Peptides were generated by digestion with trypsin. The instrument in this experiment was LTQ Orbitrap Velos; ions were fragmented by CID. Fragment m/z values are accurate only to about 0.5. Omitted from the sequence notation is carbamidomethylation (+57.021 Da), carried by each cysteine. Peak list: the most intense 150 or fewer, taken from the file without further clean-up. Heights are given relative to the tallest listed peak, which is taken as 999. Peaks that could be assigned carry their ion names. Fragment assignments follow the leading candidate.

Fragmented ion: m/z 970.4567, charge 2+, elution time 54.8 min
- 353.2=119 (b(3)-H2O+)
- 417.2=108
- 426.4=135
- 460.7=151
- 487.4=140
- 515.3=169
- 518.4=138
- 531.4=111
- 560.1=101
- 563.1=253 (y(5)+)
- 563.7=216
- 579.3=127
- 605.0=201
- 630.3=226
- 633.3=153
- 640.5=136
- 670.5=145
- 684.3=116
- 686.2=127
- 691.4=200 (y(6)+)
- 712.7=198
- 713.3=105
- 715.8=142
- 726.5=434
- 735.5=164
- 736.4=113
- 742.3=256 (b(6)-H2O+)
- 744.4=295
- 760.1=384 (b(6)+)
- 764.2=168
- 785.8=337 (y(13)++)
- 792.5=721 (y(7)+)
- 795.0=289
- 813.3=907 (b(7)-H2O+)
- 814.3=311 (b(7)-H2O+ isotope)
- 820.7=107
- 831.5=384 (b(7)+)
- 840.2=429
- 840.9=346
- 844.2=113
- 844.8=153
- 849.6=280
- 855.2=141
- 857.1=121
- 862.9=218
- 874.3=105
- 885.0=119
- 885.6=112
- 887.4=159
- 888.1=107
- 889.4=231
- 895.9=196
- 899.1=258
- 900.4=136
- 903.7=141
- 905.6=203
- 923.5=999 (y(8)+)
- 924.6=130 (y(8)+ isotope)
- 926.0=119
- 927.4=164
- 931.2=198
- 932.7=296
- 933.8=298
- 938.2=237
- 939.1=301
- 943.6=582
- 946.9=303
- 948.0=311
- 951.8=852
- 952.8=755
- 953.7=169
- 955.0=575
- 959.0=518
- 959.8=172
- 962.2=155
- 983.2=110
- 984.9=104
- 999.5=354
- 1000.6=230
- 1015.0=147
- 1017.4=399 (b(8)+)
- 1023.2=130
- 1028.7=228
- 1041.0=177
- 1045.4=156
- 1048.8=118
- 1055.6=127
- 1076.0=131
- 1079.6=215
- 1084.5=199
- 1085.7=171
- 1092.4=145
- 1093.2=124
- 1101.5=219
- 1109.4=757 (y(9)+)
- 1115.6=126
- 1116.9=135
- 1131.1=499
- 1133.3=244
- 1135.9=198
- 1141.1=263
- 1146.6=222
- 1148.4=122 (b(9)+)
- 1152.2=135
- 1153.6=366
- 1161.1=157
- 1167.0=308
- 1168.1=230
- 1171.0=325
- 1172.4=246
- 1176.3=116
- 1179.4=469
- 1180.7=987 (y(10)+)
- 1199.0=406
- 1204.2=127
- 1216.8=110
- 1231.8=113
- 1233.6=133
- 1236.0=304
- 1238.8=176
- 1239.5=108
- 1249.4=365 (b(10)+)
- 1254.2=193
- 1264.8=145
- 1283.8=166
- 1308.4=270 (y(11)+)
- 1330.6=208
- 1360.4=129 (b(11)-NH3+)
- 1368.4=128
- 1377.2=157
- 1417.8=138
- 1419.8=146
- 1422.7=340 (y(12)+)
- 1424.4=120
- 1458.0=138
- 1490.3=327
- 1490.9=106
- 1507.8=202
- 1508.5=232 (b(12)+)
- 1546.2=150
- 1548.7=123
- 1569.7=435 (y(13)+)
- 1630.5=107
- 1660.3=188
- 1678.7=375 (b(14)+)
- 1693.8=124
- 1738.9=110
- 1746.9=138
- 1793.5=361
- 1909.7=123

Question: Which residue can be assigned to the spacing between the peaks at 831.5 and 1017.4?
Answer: Measured gap 185.9 versus residue mass 186.1: a match to tryptophan (W).

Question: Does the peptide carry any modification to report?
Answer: None to report.

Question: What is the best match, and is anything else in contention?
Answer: EIQFNQAWMTQMGIDK
Confidence: 99%
Other contenders: none close

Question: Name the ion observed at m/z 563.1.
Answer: The peak at m/z 563.1 is y(5)+: the last 5 residues (MGIDK), charge 1+.